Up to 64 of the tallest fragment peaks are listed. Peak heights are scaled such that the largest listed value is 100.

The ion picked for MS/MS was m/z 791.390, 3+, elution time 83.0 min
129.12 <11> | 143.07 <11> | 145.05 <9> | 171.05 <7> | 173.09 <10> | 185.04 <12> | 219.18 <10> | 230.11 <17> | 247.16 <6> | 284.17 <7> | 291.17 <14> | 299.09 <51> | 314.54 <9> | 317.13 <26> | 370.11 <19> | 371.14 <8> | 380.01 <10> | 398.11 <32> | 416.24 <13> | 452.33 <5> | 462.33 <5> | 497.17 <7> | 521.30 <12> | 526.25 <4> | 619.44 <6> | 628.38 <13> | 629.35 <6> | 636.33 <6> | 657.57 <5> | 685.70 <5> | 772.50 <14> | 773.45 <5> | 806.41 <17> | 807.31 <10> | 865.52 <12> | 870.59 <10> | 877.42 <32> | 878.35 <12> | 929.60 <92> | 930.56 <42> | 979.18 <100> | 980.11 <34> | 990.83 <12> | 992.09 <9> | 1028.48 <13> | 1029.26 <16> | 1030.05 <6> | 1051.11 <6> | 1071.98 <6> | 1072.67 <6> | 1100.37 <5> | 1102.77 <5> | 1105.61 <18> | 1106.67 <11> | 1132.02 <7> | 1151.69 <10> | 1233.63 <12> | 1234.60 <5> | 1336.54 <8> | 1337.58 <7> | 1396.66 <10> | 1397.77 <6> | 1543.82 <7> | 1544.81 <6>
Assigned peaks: 291.17 y3; 521.30 y5; 636.33 y6; 806.41 y8; 877.42 y9; 1105.61 y11; 1233.63 y12; 1396.66 y13; 1543.82 y14; 772.50 y14^2; 865.52 y16^2; 929.60 y18^2; 979.18 y19^2; 1028.48 y20^2; 1071.98 y21^2; 173.09 b2; 230.11 b3; 317.13 b4; 416.24 b5; 129.12 y1-18; 299.09 b4-18; 398.11 b5-18; 497.17 b6-18; 145.05 a2; 807.31 y8 iso1; 878.35 y9 iso1; 1106.67 y11 iso1; 1234.60 y12 iso1; 1397.77 y13 iso1; 1544.81 y14 iso1
Ranked matches:
1) DGGSVVGASVFYKDIAGLDTEGSK (confidence 99%)
Calculated monoisotopic mass: 2371.1543 Da | Intensity explained: 64% | Protein: C-Jun-amino-terminal kinase-interacting protein 4 (Spag9, Q58A65) | Taxon: Mus musculus | Measured neutral mass: 2371.148 Da | Order taken from the database: D1-G2, G7-A8, S9-V10, D14-I15, G17-L18, T20-E21, G22-K24

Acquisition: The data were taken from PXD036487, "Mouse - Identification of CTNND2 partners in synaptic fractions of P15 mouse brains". The material is from Mus musculus. The digestion used trypsin. The mass spectrometer used was Orbitrap Fusion, with HCD as the fragmentation method. Fragment m/z values are accurate only to about 0.5.